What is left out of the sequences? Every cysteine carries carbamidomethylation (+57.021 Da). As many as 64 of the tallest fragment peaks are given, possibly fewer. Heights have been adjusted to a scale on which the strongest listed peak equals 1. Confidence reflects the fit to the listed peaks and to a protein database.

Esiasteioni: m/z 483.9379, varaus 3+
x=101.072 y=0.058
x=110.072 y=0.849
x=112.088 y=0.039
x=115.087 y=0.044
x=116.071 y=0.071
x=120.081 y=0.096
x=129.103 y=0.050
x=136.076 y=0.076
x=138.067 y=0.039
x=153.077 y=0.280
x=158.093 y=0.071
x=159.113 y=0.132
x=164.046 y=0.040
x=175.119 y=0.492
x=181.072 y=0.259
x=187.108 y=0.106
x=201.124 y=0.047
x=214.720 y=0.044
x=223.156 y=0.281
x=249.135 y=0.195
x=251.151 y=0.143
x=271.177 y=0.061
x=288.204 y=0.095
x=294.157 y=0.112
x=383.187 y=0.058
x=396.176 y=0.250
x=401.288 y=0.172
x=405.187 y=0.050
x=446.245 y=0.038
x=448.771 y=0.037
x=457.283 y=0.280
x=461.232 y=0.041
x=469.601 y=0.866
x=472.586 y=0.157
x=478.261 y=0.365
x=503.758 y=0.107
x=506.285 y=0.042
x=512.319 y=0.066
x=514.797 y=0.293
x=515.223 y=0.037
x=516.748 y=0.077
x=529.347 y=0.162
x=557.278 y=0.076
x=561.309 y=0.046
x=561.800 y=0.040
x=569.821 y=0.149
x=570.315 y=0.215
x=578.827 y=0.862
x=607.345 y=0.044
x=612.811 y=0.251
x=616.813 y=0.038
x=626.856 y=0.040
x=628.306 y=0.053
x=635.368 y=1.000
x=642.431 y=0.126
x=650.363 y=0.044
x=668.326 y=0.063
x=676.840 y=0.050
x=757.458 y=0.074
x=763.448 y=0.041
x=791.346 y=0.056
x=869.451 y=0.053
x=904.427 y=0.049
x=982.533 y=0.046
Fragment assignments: 175.12 (y1 +R), 288.20 (y2 +L), 401.29 (y3 +L), 529.35 (y4 +Q), 642.43 (y5 +L), 757.46 (y6 +D), 457.28 (y7 2+ +R), 514.80 (y8 2+ +D), 578.83 (y9 2+ +Q), 635.37 (y10 2+ +I), 181.07 (b1 +[+43.0058]-H), 294.16 (b2 +I), 461.23 (b7 2+), 158.09 (y1-NH3), 271.18 (y2-NH3), 512.32 (y4-NH3), 448.77 (y7-NH3 2+), 506.29 (y8-NH3 2+), 569.82 (y9-H2O 2+), 570.32 (y9-NH3 2+), 626.86 (y10-NH3 2+), 405.19 (b3-NH3), 791.35 (b6-NH3), 396.18 (b6-NH3 2+), 904.43 (b7-NH3), 516.75 (b8-NH3 2+), 153.08 (a1), 478.26 (parent-NH3 3+), 515.22 (internal QDRD), 101.07 (immonium Q), 110.07 (immonium H), 112.09 (immonium R-NH3)
Peptide: [+43.0058]-HIQDRDLQLLR
Chance of being right: 85%
Close rivals: none found
Modified residues: carbamylation on the N-terminus
Calculated monoisotopic mass: 1448.7848 Da
Backbone bonds with an ion: 10 of 10
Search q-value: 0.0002
From protein: Pyridoxine 5'-phosphate synthase (pdxJ, A0A0S4KTP9)
Position in protein: 50-60
Taxon: Candidatus Nitrospira
Observed mass: 1448.792 Da
Residues whose order the peaks leave open: none

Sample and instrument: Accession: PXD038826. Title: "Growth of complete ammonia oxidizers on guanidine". Source organism: Candidatus Nitrospira inopinata. Proteins were cut into peptides with trypsin. Instrument used: Q Exactive HF. Fragmentation used: HCD.